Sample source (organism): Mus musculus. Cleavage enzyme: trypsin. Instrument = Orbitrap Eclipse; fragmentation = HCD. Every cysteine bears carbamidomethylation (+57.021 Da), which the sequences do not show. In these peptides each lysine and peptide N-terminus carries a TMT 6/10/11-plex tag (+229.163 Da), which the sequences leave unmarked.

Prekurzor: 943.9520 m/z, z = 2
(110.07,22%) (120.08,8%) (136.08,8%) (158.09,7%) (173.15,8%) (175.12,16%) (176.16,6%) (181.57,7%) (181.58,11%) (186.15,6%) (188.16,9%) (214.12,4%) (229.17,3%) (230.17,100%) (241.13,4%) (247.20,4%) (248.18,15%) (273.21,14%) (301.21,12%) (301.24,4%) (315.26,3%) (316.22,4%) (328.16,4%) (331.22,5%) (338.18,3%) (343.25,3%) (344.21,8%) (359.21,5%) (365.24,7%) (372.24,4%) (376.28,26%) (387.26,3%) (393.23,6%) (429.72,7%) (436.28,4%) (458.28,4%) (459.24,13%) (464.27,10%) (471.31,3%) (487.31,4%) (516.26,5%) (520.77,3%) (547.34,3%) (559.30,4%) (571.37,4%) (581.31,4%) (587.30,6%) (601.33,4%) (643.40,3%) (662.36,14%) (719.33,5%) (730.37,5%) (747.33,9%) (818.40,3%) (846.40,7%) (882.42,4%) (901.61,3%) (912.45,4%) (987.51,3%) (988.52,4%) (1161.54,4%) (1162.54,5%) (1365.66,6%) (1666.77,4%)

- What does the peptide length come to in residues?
  15 amino acid residues.

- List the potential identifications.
  1. NDGACVISDFGLSM(ox)R (99%)

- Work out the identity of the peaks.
  175.12 y(1)+; 344.21 b(1)+; 459.24 b(2)+; 516.26 b(3)+; 587.30 b(4)+; 747.33 b(5)+; 846.40 b(6)+; 1161.54 b(9)+; 158.09 y(1)-NH3+; 662.36 y(6)-CH4SO+; 316.22 a(1)+; 559.30 a(4)+; 719.33 a(5)+; 818.40 a(6)+; 120.08 immonium F; 230.17 intact tag; 1162.54 b(9)+ iso1